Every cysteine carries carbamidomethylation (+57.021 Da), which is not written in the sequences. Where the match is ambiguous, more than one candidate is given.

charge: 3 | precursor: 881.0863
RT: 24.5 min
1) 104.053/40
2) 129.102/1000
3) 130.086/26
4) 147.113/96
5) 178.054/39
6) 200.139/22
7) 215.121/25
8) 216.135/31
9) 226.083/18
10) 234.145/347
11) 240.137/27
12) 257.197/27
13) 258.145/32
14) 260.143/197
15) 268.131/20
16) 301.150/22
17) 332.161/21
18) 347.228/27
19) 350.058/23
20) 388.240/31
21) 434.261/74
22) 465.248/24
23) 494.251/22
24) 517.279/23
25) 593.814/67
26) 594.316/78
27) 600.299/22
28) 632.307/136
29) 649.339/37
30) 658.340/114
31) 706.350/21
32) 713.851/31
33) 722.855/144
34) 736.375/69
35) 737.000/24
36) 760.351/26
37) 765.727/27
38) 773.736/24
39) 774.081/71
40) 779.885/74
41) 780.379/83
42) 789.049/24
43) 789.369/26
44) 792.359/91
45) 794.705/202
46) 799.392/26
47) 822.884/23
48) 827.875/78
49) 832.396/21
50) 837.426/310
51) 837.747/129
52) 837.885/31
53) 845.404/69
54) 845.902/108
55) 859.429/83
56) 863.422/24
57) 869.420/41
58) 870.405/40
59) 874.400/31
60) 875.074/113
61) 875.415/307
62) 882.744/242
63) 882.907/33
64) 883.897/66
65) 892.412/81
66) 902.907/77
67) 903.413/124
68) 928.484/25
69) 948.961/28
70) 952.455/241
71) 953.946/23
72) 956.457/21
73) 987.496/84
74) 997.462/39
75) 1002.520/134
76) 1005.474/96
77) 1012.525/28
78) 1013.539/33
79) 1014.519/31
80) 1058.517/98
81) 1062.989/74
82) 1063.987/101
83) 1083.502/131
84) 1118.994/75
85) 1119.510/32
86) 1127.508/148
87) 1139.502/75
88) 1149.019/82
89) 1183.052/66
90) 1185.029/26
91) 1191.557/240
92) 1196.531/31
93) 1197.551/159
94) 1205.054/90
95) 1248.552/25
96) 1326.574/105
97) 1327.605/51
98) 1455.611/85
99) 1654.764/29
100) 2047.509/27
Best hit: MKKEDNIQAKEENMDTSNTSISK
Match confidence: 99%
Lower-ranked matches: none close
Chemical formula: C106H181N31O43S2; Explained intensity: 75%; Cleavages seen: 19 of 22; Taxon: Homo sapiens; Residues whose order the peaks leave open: M1-K2, N6-I7, N18-T19
Peak labels: 147.113: y1 | 234.145: y2 | 347.228: y3 | 434.261: y4 | 649.339: y6 | 736.375: y7 | 837.426: y8 | 952.455: y9 | 1083.502: y10 | 1197.551: y11 | 1326.574: y12 | 1455.611: y13 | 792.359: y14^2 | 1654.764: y15 | 827.875: y15^2 | 1005.474: y18^2 | 1062.989: y19^2 | 1127.508: y20^2 | 1191.557: y21^2 | 794.705: y21^3 | 260.143: b2 | 388.240: b3 | 517.279: b4 | 632.307: b5 | 859.429: b7 | 987.496: b8 | 494.251: b8^2 | 1058.517: b9 | 593.814: b10^2 | 658.340: b11^2 | 722.855: b12^2 | 779.885: b13^2 | 845.404: b14^2 | 902.907: b15^2 | 129.102: y1-H2O | 130.086: y1-NH3 | 216.135: y2-H2O | 882.907: y16-H2O^2 | 1118.994: y20-NH3^2 | 1183.052: y21-NH3^2 | 713.851: b12-H2O^2 | 1139.502: b20-NH3^2 | 875.074: parent-H2O^3 | 875.415: parent-NH3^3 | 200.139: int. AK | 257.197: int. KK | 258.145: int. KE | 104.053: Imm-M | 594.316: b10^2 iso1 | 780.379: b13^2 iso1 | 845.902: b14^2 iso1 | 903.413: b15^2 iso1

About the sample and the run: Taxon: Homo sapiens. Recorded for this sample: extract: whole proteome; method: triplex SILAC (light/medium/heavy), basic reversed-phase fractionation, Q Exactive; silac mix: light DMSO, medium lenalidomide 1 uM, heavy lenalidomide 10 uM; fraction: 08. The digestion used trypsin. Fragmentation mode: HCD.